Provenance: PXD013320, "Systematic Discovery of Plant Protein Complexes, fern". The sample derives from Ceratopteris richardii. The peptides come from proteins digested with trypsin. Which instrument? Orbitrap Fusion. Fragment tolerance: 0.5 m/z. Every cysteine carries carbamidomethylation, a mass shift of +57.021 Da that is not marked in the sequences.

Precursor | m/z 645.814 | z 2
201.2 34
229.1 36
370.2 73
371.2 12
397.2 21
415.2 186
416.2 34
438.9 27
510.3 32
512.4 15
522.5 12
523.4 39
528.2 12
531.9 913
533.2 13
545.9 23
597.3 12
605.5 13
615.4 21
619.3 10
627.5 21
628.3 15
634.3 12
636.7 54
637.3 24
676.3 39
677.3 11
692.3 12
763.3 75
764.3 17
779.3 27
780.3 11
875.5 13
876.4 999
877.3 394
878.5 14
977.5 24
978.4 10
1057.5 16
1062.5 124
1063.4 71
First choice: DIWPSSEEISK (secure)
Modified residues: none
Elemental formula: C57H87N13O21
Theoretical neutral mass: 1289.6139 Da
Explained intensity: 82%
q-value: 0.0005
Taxon: Ceratopteris richardii
Residues the ladder does not order: D1-I2, S5-I9, S10-K11
Peak annotations: 779.3 y7, 876.4 y8, 438.9 y8^2, 1062.5 y9, 531.9 y9^2, 229.1 b2, 415.2 b3, 1057.5 b9, 397.2 b3-18, 201.2 a2, 416.2 b3 M+1, 780.3 y7 M+1, 877.3 y8 M+1, 1063.4 y9 M+1